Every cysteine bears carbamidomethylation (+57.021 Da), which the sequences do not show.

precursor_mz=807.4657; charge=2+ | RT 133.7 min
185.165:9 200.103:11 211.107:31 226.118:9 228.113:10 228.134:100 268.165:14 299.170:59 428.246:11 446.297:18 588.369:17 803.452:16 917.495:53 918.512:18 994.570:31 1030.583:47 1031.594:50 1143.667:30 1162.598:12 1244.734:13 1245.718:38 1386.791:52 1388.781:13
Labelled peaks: 446.297 -> y4, 588.369 -> y6, 803.452 -> y8, 917.495 -> y9, 1030.583 -> y10, 1143.667 -> y11, 1386.791 -> y14, 228.134 -> b2, 299.170 -> b3, 211.107 -> b2-NH3, 200.103 -> internal QA, 428.246 -> internal LINS, 1031.594 -> y10 iso1
Shortlist:
#1 VQAATLINSQAASLVK	99%
Molecular formula: C70H124N20O23
Calculated monoisotopic mass: 1612.9148 Da
Mass error: +1.3 ppm
Intensity explained: 75%
Backbone bonds with an ion: 8 of 15
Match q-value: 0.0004
Measured neutral mass: 1612.917 Da

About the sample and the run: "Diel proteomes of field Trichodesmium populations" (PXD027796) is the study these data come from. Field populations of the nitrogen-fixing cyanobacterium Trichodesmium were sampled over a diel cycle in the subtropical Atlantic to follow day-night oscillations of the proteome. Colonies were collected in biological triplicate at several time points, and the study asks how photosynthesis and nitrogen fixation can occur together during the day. The peptides result from digestion with trypsin. The data come from Q Exactive HF.